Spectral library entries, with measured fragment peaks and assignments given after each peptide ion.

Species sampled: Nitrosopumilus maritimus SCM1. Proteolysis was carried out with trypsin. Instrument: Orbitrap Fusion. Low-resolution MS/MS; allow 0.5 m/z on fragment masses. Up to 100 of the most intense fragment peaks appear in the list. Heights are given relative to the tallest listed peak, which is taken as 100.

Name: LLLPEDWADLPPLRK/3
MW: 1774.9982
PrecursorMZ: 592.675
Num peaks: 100
175.10 5
183.15 6
191.14 52
192.11 5
199.16 60 a2
200.15 23
219.14 29
227.19 69 b2
228.16 14
245.13 4
249.12 8
259.03 13
277.13 8
302.12 5
305.71 13 y5++
306.16 7
340.25 11 b3
342.13 18
343.16 5
345.27 20
348.16 6
354.18 10
355.05 7
372.23 13
373.21 6
385.17 5
443.24 9
455.23 5 y8++
460.28 22
461.30 7
479.66 13 y12+++
482.37 7
488.19 4
494.30 16
494.78 11
500.23 7
513.40 16 y4
514.34 6 y4 13C
528.23 6
553.46 5
558.28 9
558.94 11
568.14 5
571.30 6
573.37 23
574.32 5
586.48 6
599.27 9
605.94 5 y10++
606.36 6
610.48 64 y5
611.06 5
611.48 16
650.40 10
650.85 4
655.44 5
671.41 5
705.91 6
706.48 11 y6-NH3
714.31 26
714.89 17
715.43 25
715.82 5
718.92 61 y12++
719.43 66
719.88 13
720.30 5
723.50 27 y6
724.56 10 y6 13C
743.46 13
744.62 5
770.63 7
771.05 8
775.41 31 y13++
775.99 35
776.47 9
779.52 26
779.98 36
780.47 12
789.45 5
799.43 5
827.41 17
828.39 11
838.57 16 y7
839.49 6 y7 13C
890.51 5
891.52 4
909.58 17 y8
910.56 11 y8 13C
987.58 100
988.61 48
989.59 11
1090.51 4
1095.66 10 y9
1096.72 6 y9 13C
1115.62 6
1116.66 5
1210.73 12 y10
1211.67 8 y10 13C
1339.72 7 y11
Conf.: almost certain

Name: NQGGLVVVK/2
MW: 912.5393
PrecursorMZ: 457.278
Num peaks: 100
101.18 13
110.13 20
115.10 12
120.18 68
129.19 54 y1-H2O
130.17 41
132.15 63
133.12 12
136.17 26
147.16 73 y1
169.16 13
171.22 34
173.16 9
175.23 21
178.14 9
184.18 10
185.19 8
199.20 24
209.15 23
215.23 10 a2
221.21 17
226.17 46 b2-NH3
227.18 13
228.23 23 y2-H2O
233.24 59
234.25 10
235.20 13
243.19 26 b2
244.24 10
246.24 48 y2
261.19 19
262.22 10
266.17 11
299.24 13
327.26 36 y3-H2O
332.24 10
340.22 9
345.36 42 y3
346.35 11
349.24 15
358.78 32
363.28 8
366.21 14
367.25 14
377.25 9
381.29 9
388.28 12
391.31 20
391.81 13
394.30 10
398.37 15
400.31 10
400.79 19
401.27 12
408.23 9
410.28 8
410.81 15
411.29 15
412.30 10
419.28 11
426.34 36
427.34 10
431.81 20
435.26 12
436.22 14
438.30 9
439.83 26
440.30 46
440.80 23
444.36 36 y4
445.38 15 y4 13C
448.32 16 prec-H2O++
490.31 13
525.39 18
534.33 13
535.33 20
536.35 9
552.35 15 b6-NH3
557.47 11 y5
581.34 14
614.47 26 y6
615.47 9 y6 13C
625.39 17
626.38 14
627.37 13
634.33 9
635.37 9
652.39 32
653.38 63
654.39 21
666.42 9
671.50 100 y7
672.49 46 y7 13C
703.42 8
716.43 38
766.47 10
775.44 10
782.47 10
809.54 16
810.56 9
Conf.: almost certain